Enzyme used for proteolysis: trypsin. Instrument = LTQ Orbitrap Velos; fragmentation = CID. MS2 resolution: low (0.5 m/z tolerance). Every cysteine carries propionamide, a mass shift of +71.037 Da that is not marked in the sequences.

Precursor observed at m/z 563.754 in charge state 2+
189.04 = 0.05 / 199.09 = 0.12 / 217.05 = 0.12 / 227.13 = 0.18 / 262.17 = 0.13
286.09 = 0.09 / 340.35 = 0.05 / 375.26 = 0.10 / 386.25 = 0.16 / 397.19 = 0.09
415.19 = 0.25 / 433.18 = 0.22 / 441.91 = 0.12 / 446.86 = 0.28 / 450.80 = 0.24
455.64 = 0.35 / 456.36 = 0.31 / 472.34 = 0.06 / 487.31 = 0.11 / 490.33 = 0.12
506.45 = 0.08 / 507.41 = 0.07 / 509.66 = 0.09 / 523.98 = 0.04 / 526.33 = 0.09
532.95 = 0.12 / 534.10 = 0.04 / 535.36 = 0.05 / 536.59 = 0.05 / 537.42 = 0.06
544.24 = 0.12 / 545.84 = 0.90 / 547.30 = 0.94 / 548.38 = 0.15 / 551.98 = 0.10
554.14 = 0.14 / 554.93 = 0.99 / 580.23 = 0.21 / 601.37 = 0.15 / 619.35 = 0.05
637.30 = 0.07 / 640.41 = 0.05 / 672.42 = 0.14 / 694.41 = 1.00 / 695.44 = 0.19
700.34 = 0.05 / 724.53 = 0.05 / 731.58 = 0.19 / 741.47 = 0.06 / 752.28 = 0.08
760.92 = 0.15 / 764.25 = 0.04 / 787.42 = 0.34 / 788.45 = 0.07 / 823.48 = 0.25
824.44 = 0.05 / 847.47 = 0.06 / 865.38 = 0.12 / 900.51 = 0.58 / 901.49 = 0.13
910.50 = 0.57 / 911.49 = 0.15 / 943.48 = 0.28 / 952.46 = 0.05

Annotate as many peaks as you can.
y2+ = 262.17 | y3+ = 375.26 | y4+ = 490.33 | y5+ = 547.30 | y6+ = 694.41 | y7+ = 823.48 | y8+ = 910.50 | y8++ = 455.64 | y9++ = 506.45 | b2+ = 217.05 | b4+ = 433.18 | b5+ = 580.23 | b6+ = 637.30 | b7+ = 752.28 | b8+ = 865.38 | b9+ = 952.46 | y4-H2O+ = 472.34 | b2-H2O+ = 199.09 | b3-H2O+ = 286.09 | b4-H2O+ = 415.19 | b6-H2O+ = 619.35 | b8-H2O+ = 847.47 | a2+ = 189.04 | prec-H2O++ = 554.93 | y5+ isotope = 548.38 | y6+ isotope = 695.44 | y7+ isotope = 824.44 | y8+ isotope = 911.49

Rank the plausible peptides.
1) DTSEFGDISR	99%

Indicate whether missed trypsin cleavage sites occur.
None.

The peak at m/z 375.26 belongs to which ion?
Assignment for m/z 375.26: y3+, i.e. the last 3 residues (ISR), charge 1+.